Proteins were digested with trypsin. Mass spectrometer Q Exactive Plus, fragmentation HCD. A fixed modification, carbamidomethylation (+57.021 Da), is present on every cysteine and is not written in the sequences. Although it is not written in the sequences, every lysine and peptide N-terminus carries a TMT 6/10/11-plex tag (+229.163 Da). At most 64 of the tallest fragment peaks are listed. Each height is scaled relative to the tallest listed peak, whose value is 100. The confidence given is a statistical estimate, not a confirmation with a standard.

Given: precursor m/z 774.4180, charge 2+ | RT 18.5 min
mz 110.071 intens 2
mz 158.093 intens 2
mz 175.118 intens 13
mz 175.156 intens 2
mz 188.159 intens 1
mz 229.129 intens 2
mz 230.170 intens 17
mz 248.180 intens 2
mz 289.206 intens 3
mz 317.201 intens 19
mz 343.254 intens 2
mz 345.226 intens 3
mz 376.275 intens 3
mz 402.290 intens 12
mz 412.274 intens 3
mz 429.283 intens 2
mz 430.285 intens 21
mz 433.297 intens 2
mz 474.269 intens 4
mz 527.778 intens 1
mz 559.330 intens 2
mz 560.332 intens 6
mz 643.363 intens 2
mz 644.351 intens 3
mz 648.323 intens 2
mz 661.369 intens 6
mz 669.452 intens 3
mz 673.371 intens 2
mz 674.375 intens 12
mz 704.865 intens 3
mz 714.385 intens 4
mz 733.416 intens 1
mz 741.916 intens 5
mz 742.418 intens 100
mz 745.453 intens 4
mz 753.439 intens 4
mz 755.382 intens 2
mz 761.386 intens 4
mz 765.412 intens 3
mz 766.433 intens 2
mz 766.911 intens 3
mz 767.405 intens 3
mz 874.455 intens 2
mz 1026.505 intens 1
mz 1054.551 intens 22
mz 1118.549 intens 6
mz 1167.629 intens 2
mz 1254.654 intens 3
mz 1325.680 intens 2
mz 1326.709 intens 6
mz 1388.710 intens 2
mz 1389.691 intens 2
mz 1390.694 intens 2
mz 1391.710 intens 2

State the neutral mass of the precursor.
Using (m/z − 1.00728) × 2, the mass is 1546.821 Da.

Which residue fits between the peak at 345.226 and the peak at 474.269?
The separation is 129.043, consistent with glutamate (E) at residue mass 129.043.

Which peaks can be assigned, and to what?
175.12 is y1 +R | 345.23 is y3 +VA | 474.27 is y4 +E | 761.39 is y7 +GTE | 874.46 is y8 +I | 1118.55 is y10 +PM[Oxidation] | 317.20 is b1 +S | 430.29 is b2 +I | 674.38 is b4 +PM[Oxidation] | 158.09 is y1-NH3 | 229.13 is y2-NH3 | 1054.55 is y10-CH4SO | 1167.63 is y11-CH4SO | 412.27 is b2-H2O | 289.21 is a1 | 402.29 is a2 | 742.42 is precursor-CH4SO²⁺ | 765.41 is precursor-H2O²⁺ | 230.17 is tag ion

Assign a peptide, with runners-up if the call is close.
SIPM[Oxidation]IGTEEVAR
How sure: 99%

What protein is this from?
MBL fold metallo-hydrolase (D0Y83_08990, A0A222EWV6), residues 350 to 361.

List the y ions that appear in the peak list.
y1, y3, y4, y7, y8 and y10.

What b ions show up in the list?
b1, b2 and b4.